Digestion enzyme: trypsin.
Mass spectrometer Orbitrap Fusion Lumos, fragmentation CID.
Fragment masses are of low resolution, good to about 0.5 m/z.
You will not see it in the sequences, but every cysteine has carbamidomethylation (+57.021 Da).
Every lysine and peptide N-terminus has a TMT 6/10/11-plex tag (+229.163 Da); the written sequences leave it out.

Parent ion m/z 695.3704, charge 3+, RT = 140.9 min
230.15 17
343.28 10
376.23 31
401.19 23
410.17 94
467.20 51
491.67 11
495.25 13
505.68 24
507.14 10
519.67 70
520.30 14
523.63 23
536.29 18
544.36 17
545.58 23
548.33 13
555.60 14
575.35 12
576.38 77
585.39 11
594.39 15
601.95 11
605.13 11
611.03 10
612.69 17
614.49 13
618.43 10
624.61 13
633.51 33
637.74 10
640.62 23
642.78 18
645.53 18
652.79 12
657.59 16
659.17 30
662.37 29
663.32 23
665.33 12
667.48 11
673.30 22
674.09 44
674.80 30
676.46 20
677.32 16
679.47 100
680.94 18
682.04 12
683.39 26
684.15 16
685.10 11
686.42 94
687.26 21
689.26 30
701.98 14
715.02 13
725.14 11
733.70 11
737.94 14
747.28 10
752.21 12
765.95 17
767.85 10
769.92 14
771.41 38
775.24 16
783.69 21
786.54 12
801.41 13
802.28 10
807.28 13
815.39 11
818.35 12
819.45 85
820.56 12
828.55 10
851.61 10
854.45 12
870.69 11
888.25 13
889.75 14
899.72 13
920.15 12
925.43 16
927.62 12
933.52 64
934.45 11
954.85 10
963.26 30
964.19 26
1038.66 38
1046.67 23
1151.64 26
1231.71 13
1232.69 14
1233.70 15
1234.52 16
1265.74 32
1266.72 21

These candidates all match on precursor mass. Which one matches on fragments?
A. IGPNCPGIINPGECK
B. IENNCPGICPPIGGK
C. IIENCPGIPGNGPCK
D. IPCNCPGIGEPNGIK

Answer: A

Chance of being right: 0.99
Fragment ions:
m/z 343.28: b1
m/z 376.23: y1
m/z 410.17: y5^2+
m/z 467.20: y6^2+
m/z 519.67: b8^2+
m/z 536.29: y2
m/z 576.38: b9^2+
m/z 594.39: b4-NH3
m/z 633.51: b10^2+
m/z 657.59: y10^2+
m/z 665.33: y3
m/z 771.41: b5
m/z 775.24: b13^2+
m/z 801.41: y5-H2O
m/z 819.45: y5
m/z 820.56: y5 M+1
m/z 925.43: b7
m/z 933.52: y6
m/z 934.45: y6 M+1
m/z 1038.66: b8
m/z 1046.67: y7
m/z 1151.64: b9
m/z 1265.74: b10
m/z 1266.72: b10 M+1